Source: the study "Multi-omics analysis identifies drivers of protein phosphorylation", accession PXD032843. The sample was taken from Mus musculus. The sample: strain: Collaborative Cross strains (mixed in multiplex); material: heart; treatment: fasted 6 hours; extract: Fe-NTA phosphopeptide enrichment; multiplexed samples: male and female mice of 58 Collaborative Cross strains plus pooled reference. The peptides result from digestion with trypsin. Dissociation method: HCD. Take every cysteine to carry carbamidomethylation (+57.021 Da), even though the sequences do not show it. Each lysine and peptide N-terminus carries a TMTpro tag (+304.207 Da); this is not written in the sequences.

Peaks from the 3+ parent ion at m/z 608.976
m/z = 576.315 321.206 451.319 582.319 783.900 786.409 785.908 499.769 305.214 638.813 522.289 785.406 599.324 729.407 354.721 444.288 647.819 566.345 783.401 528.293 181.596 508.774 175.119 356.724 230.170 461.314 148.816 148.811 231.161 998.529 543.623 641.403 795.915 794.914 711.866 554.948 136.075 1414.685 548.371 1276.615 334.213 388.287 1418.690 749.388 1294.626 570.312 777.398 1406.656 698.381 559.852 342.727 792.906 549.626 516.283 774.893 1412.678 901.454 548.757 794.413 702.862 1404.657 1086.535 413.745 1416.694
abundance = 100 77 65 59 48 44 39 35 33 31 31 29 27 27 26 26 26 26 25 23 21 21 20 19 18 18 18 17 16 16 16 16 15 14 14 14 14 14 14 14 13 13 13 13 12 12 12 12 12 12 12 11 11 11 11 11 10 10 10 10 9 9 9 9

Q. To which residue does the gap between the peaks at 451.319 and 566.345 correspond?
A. The spacing comes out at 115.026. That corresponds to aspartate (D), residue mass 115.027.

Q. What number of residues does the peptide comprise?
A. The peptide has 10 residues.

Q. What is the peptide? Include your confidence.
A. RPT[+79.9663]ANGDYDK (secure, 99%)

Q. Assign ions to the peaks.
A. y1+ = 451.319 | y2+ = 566.345 | y3+ = 729.407 | y5+ = 901.454 | y7+ = 1086.535 | b1+ = 461.314 | b1++ = 231.161 | b7++ = 548.757 | b3-H3PO4+ = 641.403 | b3-H3PO4++ = 321.206 | b4-H3PO4++ = 356.724 | b5-H3PO4++ = 413.745 | b7-H3PO4+ = 998.529 | b7-H3PO4++ = 499.769 | b9-H3PO4+ = 1276.615 | b9-H3PO4++ = 638.813 | precursor-H3PO4+++ = 576.315 | imm Y = 136.075 | cleaved tag = 305.214